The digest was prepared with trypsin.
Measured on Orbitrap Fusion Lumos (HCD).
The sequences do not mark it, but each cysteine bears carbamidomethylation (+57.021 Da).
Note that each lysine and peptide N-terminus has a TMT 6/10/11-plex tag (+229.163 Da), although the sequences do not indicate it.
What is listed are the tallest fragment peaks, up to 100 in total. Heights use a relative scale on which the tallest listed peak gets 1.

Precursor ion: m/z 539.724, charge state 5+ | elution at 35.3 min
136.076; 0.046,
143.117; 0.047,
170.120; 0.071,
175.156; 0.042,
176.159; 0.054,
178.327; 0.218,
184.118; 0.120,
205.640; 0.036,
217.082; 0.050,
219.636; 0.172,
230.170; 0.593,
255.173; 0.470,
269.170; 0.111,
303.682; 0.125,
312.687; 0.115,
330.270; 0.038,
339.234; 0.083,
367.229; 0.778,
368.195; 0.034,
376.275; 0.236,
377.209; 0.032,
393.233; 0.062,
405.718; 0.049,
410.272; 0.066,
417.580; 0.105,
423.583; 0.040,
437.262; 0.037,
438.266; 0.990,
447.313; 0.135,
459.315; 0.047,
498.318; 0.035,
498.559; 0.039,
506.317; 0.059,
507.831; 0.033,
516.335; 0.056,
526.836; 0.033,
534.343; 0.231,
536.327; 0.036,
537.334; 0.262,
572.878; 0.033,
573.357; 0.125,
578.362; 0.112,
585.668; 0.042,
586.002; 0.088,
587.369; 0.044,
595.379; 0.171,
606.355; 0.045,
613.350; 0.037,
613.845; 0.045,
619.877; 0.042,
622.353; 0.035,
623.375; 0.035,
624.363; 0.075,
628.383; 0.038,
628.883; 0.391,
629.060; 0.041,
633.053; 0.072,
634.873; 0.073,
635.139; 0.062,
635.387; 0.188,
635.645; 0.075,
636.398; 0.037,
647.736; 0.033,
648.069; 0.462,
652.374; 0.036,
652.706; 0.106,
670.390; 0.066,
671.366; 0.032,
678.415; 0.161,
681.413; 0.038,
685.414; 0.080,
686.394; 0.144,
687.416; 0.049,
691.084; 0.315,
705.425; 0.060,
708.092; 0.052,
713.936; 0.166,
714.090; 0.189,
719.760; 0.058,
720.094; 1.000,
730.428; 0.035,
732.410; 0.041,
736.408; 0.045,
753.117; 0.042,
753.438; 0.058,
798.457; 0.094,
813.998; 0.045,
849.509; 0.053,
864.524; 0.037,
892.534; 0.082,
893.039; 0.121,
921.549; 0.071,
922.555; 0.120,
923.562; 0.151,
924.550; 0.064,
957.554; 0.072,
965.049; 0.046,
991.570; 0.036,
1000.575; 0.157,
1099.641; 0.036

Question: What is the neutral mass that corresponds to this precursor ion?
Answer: It comes to 2693.584 Da, via (m/z − 1.00728) × 5.

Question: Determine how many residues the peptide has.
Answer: It has 17 residues.

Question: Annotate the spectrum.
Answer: 720.094 (y14+++), 438.266 (b2+), 367.229 (b1+), 230.170 (intact tag), 648.069 (y12+++), 628.883 (y7++), 691.084 (y13+++), 537.334 (b3+), 376.275 (y1+), 534.343 (y3+), 635.387 (y4+), 219.636 (b2++), 595.379 (y10+++), 713.936 (y9++), 678.415 (y8++), 447.313 (y2+), 303.682 (b4-H2O++), 184.118 (b1++), 312.687 (b4++), 578.362 (y6++), 269.170 (b3++), 798.457 (y5+), 339.234 (a1+), 624.363 (b4+), 634.873 (b8++), 633.053 (b12+++), 410.272 (a2+), 670.390 (b9++), 705.425 (y9-NH3++), 516.335 (y3-H2O+), 217.082 (internal SE), 405.718 (b6++), 459.315 (internal TK), 136.076 (imm(Y)), 606.355 (b4-H2O+), 587.369 (internal GTKA), 753.117 (y15+++), 619.877 (y7-H2O++), 629.060 (y11+++), 423.583 (b8+++), 377.209 (b5++)

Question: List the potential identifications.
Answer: HAVSEGTKAVTKYTSAK 99%

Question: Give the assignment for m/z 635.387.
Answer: m/z 635.387 is due to y4+, that is, the last 4 residues (TSAK), charge 1+.